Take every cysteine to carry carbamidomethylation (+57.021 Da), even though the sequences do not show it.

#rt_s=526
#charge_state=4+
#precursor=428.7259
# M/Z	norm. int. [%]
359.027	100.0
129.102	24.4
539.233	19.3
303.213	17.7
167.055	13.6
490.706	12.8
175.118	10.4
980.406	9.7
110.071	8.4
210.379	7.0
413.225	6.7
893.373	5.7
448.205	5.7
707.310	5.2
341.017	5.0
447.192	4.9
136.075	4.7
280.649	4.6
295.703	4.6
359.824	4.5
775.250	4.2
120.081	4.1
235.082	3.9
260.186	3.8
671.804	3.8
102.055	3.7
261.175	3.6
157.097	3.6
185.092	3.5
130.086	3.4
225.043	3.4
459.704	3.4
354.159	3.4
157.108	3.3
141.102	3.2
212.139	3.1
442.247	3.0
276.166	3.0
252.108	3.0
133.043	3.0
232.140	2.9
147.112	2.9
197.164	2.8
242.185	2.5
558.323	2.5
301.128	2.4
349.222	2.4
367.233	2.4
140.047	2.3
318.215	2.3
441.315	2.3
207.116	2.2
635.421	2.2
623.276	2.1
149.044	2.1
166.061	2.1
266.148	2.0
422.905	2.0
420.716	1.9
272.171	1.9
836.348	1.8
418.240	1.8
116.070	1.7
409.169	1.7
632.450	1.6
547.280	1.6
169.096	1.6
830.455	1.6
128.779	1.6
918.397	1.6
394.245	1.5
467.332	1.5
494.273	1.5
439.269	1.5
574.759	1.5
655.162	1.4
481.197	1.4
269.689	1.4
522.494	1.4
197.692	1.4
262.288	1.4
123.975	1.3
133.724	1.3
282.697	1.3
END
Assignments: 175.12 y1 +R | 303.21 y2 +K | 418.24 y3 +D | 547.28 y4 +E | 707.31 y5 +C | 354.16 y5++ | 836.35 y6 +E | 893.37 y7 +G | 447.19 y7++ | 980.41 y8 +S | 490.71 y8++ | 539.23 y9++ +P | 359.82 y9+++ | 623.28 y11++ +PA | 671.80 y12++ +P | 448.21 y12+++ | 242.19 b2 +KL | 467.33 b4 +KP | 282.70 b5++ +P | 635.42 b6 +A | 318.22 b6++ | 157.11 y1-H2O | 266.15 PPA internal | 394.25 KPPA internal | 102.06 imm(E) | 133.04 imm(C(cam))
Best hit: KLKPPAPSGECEDKR
Estimated probability: 99%
Elemental formula: C72H122N22O24S | Mass error: +1.3 ppm | Share of listed intensity explained: 31% | Protein match: Uncharacterized protein LOC116297886 (LOC116297886, A0A6P8I2N1) | Protein positions: 87-101 | Neutral mass: 1710.874 Da

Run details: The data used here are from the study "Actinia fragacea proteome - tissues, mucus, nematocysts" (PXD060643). Sample species: Actinia fragacea. Sample conditions: extract: SDT buffer protein extract, trypsin digest. Protein cleavage by trypsin. The mass spectrometer was Q Exactive HF.